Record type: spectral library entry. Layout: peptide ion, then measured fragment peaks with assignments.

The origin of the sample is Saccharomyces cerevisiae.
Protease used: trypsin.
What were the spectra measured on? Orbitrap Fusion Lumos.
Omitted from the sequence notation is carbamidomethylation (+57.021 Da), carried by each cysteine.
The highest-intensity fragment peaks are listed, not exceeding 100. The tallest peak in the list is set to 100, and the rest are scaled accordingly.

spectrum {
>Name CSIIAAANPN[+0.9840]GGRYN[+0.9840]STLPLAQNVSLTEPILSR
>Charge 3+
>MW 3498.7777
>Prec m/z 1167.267
(175.12,8) <y1>;
(178.27,14);
(178.28,23);
(183.15,4) <internal-LP-28>;
(211.14,4) <internal-LP>;
(230.06,7) <b2-18>;
(242.15,10);
(248.07,10) <b2>;
(262.15,7) <y2>;
(282.18,4) <internal-PLA>;
(314.21,4) <internal-SII>;
(343.14,40) <b3-18>;
(360.16,5);
(361.15,35) <b3>;
(367.23,4);
(375.24,6) <y3>;
(410.24,4) <internal-PLAQ>;
(414.18,8);
(432.19,4);
(446.24,7) <a4>;
(474.24,10) <b4>;
(485.22,5);
(500.25,4);
(503.23,7);
(509.31,4);
(524.28,5) <internal-PLAQN>;
(527.26,5) <b5-18>;
(545.28,11) <b5>;
(549.24,4);
(585.37,33) <y5>;
(598.30,5) <b6-18>;
(616.31,7) <b6>;
(623.35,7) <internal-PLAQNV>;
(669.34,6) <b7-18>;
(687.35,9) <b7>;
(714.42,10) <y6>;
(761.32,5);
(784.37,5) <b8-17>;
(801.39,9) <b8>;
(811.45,4);
(815.46,24) <y7>;
(819.47,17) <y15(2+)>;
(819.97,24) <y15(2+)+i>;
(850.41,5);
(876.01,4) <y16(2+)>;
(876.51,6) <y16(2+)+i>;
(928.55,15) <y8>;
(1015.58,74) <y9>;
(1044.47,4);
(1062.48,6);
(1114.65,19) <y10>;
(1148.89,14);
(1216.15,5);
(1222.07,4);
(1228.69,27) <y11>;
(1230.57,9);
(1231.58,20);
(1235.66,5) <y23-17(2+)>;
(1244.17,38) <y23(2+)>;
(1244.67,73) <y23(2+)+i>;
(1293.17,4) <y24-17(2+)>;
(1293.67,9) <y24-17(2+)+i>;
(1301.68,14) <y24(2+)>;
(1302.18,36) <y24(2+)+i>;
(1339.73,4) <y12-17>;
(1341.20,6) <y25-18(2+)>;
(1341.70,13) <y25-17(2+)>;
(1350.20,46) <y25(2+)>;
(1350.71,100) <y25(2+)+i>;
(1356.75,22) <y12>;
(1398.72,6) <y26-17(2+)>;
(1407.23,8) <y26(2+)>;
(1407.73,28);
(1427.79,13) <y13>;
(1428.79,17) <y13+i>;
(1434.24,6) <y27-17(2+)>;
(1442.75,18) <y27(2+)>;
(1443.25,42) <y27(2+)+i>;
(1460.18,5);
(1460.69,11);
(1470.26,5);
(1478.26,18) <y28(2+)>;
(1478.77,48) <y28(2+)+i>;
(1505.77,8);
(1513.78,22) <y29(2+)>;
(1514.28,68) <y29(2+)+i>;
(1526.71,4);
(1540.87,4) <y14>;
(1562.31,4);
(1570.32,10) <y30(2+)>;
(1570.82,24) <y30(2+)+i>;
(1627.37,5);
(1637.92,27) <y15>;
(1638.93,40) <y15+i>;
(1750.79,4);
(1834.88,5) <a18>;
(1862.87,17) <b18>;
(1863.87,21) <b18+i>;
(1939.09,5) <y18>;
(1940.09,9) <y18+i>
}
P(correct): 0.95

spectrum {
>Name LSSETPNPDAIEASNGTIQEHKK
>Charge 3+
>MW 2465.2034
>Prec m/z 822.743
(153.66,4);
(155.33,6);
(159.62,4);
(163.94,4);
(173.13,6) <a2>;
(178.27,24);
(178.28,36);
(179.75,4);
(184.46,4);
(193.10,4);
(201.12,14) <b2>;
(212.10,10) <internal-PN>;
(217.08,7) <internal-SE>;
(230.04,5);
(233.88,5);
(250.68,6);
(263.73,5);
(270.14,13) <b3-18>;
(275.13,5);
(281.07,5);
(284.12,6) <internal-PDA>;
(294.29,5);
(300.12,6) <internal-SET-18>;
(318.13,13) <internal-SET>;
(320.25,4);
(366.23,5);
(369.57,6);
(392.92,5);
(402.39,6);
(403.15,5);
(405.16,9) <internal-SSET>;
(405.87,5);
(417.20,5) <b4>;
(423.85,5);
(423.87,5);
(482.22,6);
(490.25,7) <a5>;
(500.23,11) <b5-18>;
(518.25,6) <b5>;
(685.68,7);
(744.36,11);
(747.35,6);
(751.04,8);
(776.91,6);
(779.05,8);
(798.20,7);
(860.44,9) <y16-18(2+)>;
(869.44,46) <y16(2+)>;
(926.46,11) <y17(2+)>;
(940.52,7) <y8>;
(965.98,6) <y18-18(2+)>;
(966.48,15) <y18-17(2+)>;
(974.99,100) <y18(2+)>;
(980.77,7);
(1025.52,19) <y19(2+)>;
(1081.53,7) <y20-17(2+)>;
(1090.53,12);
(1125.05,8) <y21-17(2+)>;
(1133.55,17) <y21(2+)>;
(1134.05,29) <y21(2+)+i>;
(1141.60,11) <y10>;
(1168.56,7) <y22-17(2+)>;
(1177.57,12);
(1196.12,6);
(1212.63,10) <y11>;
(1303.65,6);
(1341.67,9) <y12>;
(1342.68,9) <y12+i>;
(1454.77,7) <y13>;
(1525.80,13) <y14>;
(1737.87,7) <y16>;
(1738.88,10) <y16+i>;
(1829.44,7)
}
P(correct): 0.99

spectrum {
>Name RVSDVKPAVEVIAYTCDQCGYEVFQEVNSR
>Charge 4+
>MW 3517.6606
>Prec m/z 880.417
(175.12,9) <y1>;
(178.28,12);
(193.10,6);
(201.12,5) <internal-VE-28>;
(229.12,7) <internal-VE>;
(240.16,24);
(258.11,4) <internal-QE>;
(259.09,5);
(262.09,5) <internal-TC>;
(262.15,15) <y2>;
(268.17,6) <internal-PAV>;
(276.13,9) <internal-FQ>;
(293.11,6) <internal-YE>;
(302.13,9) <internal-VSD>;
(350.13,5) <internal-GYE>;
(357.68,8) <y6-18(2+)>;
(359.17,6) <y3-17>;
(373.21,7);
(376.19,45) <y3>;
(377.11,9) <internal-TCD>;
(381.12,5) <internal-CGY>;
(384.25,8);
(397.21,22) <internal-PAVE>;
(401.20,7) <internal-VSDV>;
(404.12,13) <internal-CDQ>;
(405.18,6) <internal-FQE>;
(427.24,4);
(431.71,4) <y7-17(2+)>;
(440.22,12) <y7(2+)>;
(453.27,4);
(475.26,48) <y4>;
(476.77,14);
(496.28,20) <internal-PAVEV>;
(499.28,5);
(505.17,7) <internal-TCDQ>;
(510.17,7) <internal-CGYE>;
(540.18,5) <internal-YTCD>;
(541.29,27);
(552.34,6);
(564.15,4) <internal-CDQC>;
(568.30,5);
(586.31,24);
(590.83,41);
(604.31,70) <y5>;
(609.36,13) <internal-PAVEVI>;
(647.37,21);
(657.38,5);
(665.20,5);
(667.37,17);
(668.23,6);
(680.40,14);
(682.89,14);
(685.38,62);
(714.35,6) <y6-18>;
(715.34,12) <y6-17>;
(721.26,5);
(732.36,89) <y6>;
(780.45,4);
(814.42,5);
(843.46,4);
(853.47,24);
(861.42,5) <y7-18>;
(862.41,8) <y7-17>;
(867.28,6);
(885.29,8);
(913.28,6);
(944.51,5);
(946.39,5);
(952.54,34);
(961.47,5) <y8-17>;
(978.50,64) <y8>;
(982.51,6);
(996.32,4);
(996.41,5) <y16(2+)>;
(1014.33,7);
(1048.35,6);
(1063.57,4);
(1077.95,8) <y17(2+)>;
(1078.45,11) <y17(2+)+i>;
(1081.58,100);
(1089.53,6) <y9-18>;
(1090.52,6) <y9-17>;
(1107.54,59) <y9>;
(1113.40,6);
(1116.52,4) <b20-17(2+)>;
(1119.39,4);
(1162.63,5);
(1172.66,6);
(1177.39,7);
(1180.65,73);
(1248.43,8);
(1270.61,14) <y10>;
(1276.46,5);
(1293.73,10);
(1327.63,41) <y11>;
(1347.50,5);
(1364.77,11);
(1487.66,24) <y12>;
(1527.83,4);
(1730.74,6) <y14>
}
P(correct): 0.90

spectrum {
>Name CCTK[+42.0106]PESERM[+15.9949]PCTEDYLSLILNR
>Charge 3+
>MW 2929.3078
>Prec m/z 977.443
(175.12,2) <y1>;
(178.06,8);
(178.27,2);
(213.03,1);
(230.06,2);
(254.15,1) <internal-TK[+42.0106]-18>;
(272.16,2) <internal-TK[+42.0106]>;
(289.16,1) <y2>;
(293.07,2) <a2>;
(304.04,1);
(313.10,2);
(321.07,17) <b2>;
(331.11,4);
(395.12,1);
(402.25,3) <y3>;
(404.11,7) <b3-18>;
(414.18,2) <internal-CTK[+42.0106]-18>;
(421.13,7);
(422.12,8) <b3>;
(432.19,1) <internal-CTK[+42.0106]>;
(439.14,10);
(515.33,4) <y4>;
(548.20,2);
(557.18,1);
(574.21,13) <b4-18>;
(592.22,11) <b4>;
(599.28,1) <internal-PESER>;
(628.41,3) <y5>;
(669.27,1) <b10(2+)>;
(715.45,11) <y6>;
(746.31,2) <internal-PESERM[+15.9949]>;
(797.40,2) <y13(2+)>;
(828.53,7) <y7>;
(837.41,1);
(865.09,1);
(916.97,3) <y15-64(2+)>;
(948.97,4) <y15(2+)>;
(950.11,3);
(956.11,4) <prec-64(3+)>;
(970.37,1) <b15(2+)>;
(971.44,6) <prec-18(3+)>;
(981.49,1) <y16-64(2+)>;
(991.59,12) <y8>;
(1013.49,2) <y16(2+)>;
(1025.01,5) <y17-64(2+)>;
(1051.90,1) <b16(2+)>;
(1057.01,7) <y17(2+)>;
(1089.53,2) <y18-64(2+)>;
(1093.56,1);
(1106.62,7) <y9>;
(1121.53,3) <y18(2+)>;
(1129.05,3);
(1129.55,6);
(1138.05,75) <y19-64(2+)>;
(1161.05,5) <y19-18(2+)>;
(1170.05,100) <y19(2+)>;
(1190.49,1) <b9>;
(1223.11,9) <y20-64(2+)>;
(1233.49,1);
(1235.66,4) <y10>;
(1246.10,1) <y20-18(2+)>;
(1255.11,10) <y20(2+)>;
(1264.62,1);
(1273.63,15) <y21-64(2+)>;
(1284.51,3);
(1296.62,2) <y21-18(2+)>;
(1305.63,15) <y21(2+)>;
(1310.62,1);
(1336.71,4) <y11>;
(1337.53,2) <b10>;
(1348.51,4);
(1593.79,4) <y13>
}
P(correct): 0.90

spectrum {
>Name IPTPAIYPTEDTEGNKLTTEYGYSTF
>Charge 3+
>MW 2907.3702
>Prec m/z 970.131
(161.09,10);
(166.09,16) <y1>;
(169.10,8);
(171.08,13);
(175.12,24);
(178.28,100);
(183.15,9) <a2>;
(189.09,16);
(211.14,8) <b2>;
(216.10,18);
(226.08,12);
(244.09,24);
(249.12,10) <y2-18>;
(251.10,32);
(262.15,31);
(267.13,43) <y2>;
(279.10,22);
(282.18,18) <internal-PAI>;
(301.19,8);
(303.18,40);
(312.19,10) <b3>;
(318.14,29);
(336.16,14) <y3-18>;
(350.13,16) <internal-EYG>;
(354.17,10) <y3>;
(358.14,9);
(367.20,13) <internal-PTPA>;
(416.26,25);
(445.24,12) <internal-PAIY>;
(451.18,9) <internal-TEYG>;
(480.28,19) <b5>;
(515.33,9);
(523.25,12);
(549.23,12);
(565.37,7) <a6>;
(593.37,33) <b6>;
(602.36,54);
(643.35,20) <internal-PTPAIY>;
(696.26,8);
(728.43,9) <a7>;
(737.32,11) <y6>;
(756.43,46) <b7>;
(759.42,8);
(799.92,7);
(818.45,7);
(824.94,8);
(901.53,15);
(918.49,15);
(918.99,21);
(940.97,7);
(958.45,8);
(959.12,12);
(962.49,12) <b18-18(2+)>;
(965.13,11);
(965.99,9);
(976.00,29);
(976.51,38);
(997.19,11);
(1029.87,7);
(1032.55,14);
(1033.05,21);
(1047.02,11);
(1078.04,9) <b20-17(2+)>;
(1083.57,11) <b10>;
(1084.56,16);
(1086.54,18) <b20(2+)>;
(1089.57,21);
(1105.25,19);
(1122.26,11);
(1130.60,8);
(1154.08,16);
(1154.59,26);
(1159.59,16);
(1160.07,7);
(1165.27,20);
(1168.56,8);
(1187.58,12) <b22-18(2+)>;
(1196.58,10) <b22(2+)>;
(1197.08,17) <b22(2+)+i>;
(1198.60,13) <b11>;
(1203.10,8);
(1203.29,22);
(1211.60,17);
(1236.32,13);
(1264.12,8);
(1267.12,8);
(1276.12,15);
(1278.61,12);
(1313.13,15) <b24-17(2+)>;
(1316.62,7);
(1322.13,8);
(1333.15,19);
(1402.66,8);
(1403.16,14);
(1416.65,10);
(1428.69,15) <b13>;
(1579.71,11);
(1599.76,9) <b15>;
(1616.78,12);
(1800.80,9)
}
P(correct): 0.99

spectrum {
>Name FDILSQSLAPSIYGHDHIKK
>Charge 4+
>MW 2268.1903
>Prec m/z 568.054
(157.10,2) <internal-PS-28>;
(167.08,1) <internal-PS-18>;
(173.13,5) <internal-LS-28>;
(178.28,2);
(185.09,4) <internal-PS>;
(198.09,1) <internal-SQ-18>;
(199.11,3);
(199.18,3) <internal-IL-28>;
(201.12,7) <internal-LS>;
(216.10,3) <internal-SQ>;
(217.10,2);
(227.10,8);
(227.18,2) <internal-IL>;
(228.13,3);
(229.12,2) <internal-DI>;
(235.11,5) <a2>;
(257.20,1) <y2-18>;
(263.10,10) <b2>;
(272.16,1) <internal-SLA>;
(275.21,7) <y2>;
(280.17,4) <internal-PSI-18>;
(285.12,2) <internal-SQS-18>;
(298.18,3) <internal-PSI>;
(303.13,2) <internal-SQS>;
(311.17,2);
(341.15,9);
(342.20,2) <internal-DIL>;
(343.16,3);
(343.68,2);
(348.19,2) <a3>;
(376.19,14) <b3>;
(387.20,6);
(388.29,2) <y3>;
(396.20,3);
(398.20,2);
(426.23,7);
(429.74,3);
(432.24,25) <y11(3+)>;
(443.74,4);
(445.21,6);
(454.23,8);
(455.91,3) <y12(3+)>;
(456.17,4);
(461.24,1) <internal-PSIY>;
(461.28,2) <a4>;
(463.22,3);
(472.20,3);
(487.25,2);
(489.27,8) <b4>;
(497.27,2);
(499.26,5) <y8(2+)>;
(525.35,7) <y4>;
(540.32,4);
(541.26,2);
(551.25,3);
(552.23,9);
(555.81,6) <y9(2+)>;
(558.29,7) <b5-18>;
(573.27,2);
(574.80,7);
(583.80,3);
(590.32,3) <y10-18(2+)>;
(599.32,13) <y10(2+)>;
(604.82,2);
(609.35,2);
(610.32,2);
(638.84,11) <y11-18(2+)>;
(640.38,3) <y5>;
(647.85,100) <y11(2+)>;
(660.30,2);
(674.36,4) <y12-18(2+)>;
(683.37,37) <y12(2+)>;
(686.35,2) <b6-18>;
(704.36,4) <b6>;
(723.32,2);
(739.91,8) <y13(2+)>;
(740.41,9) <y13(2+)+i>;
(755.37,2);
(756.36,2);
(770.35,4);
(773.38,17) <b7-18>;
(777.44,3) <y6>;
(783.43,17) <y14(2+)>;
(791.39,15) <b7>;
(834.46,10) <y7>;
(838.94,2) <y15-17(2+)>;
(851.42,2);
(881.97,2) <y16-18(2+)>;
(886.47,3) <b8-18>;
(890.97,4) <y16(2+)>;
(904.48,3) <b8>;
(907.41,4);
(979.51,2) <y8-18>;
(997.52,15) <y8>;
(1020.49,5);
(1091.53,2);
(1110.61,3) <y9>;
(1148.58,2);
(1197.64,4) <y10>;
(1294.69,5) <y11>
}
P(correct): 0.99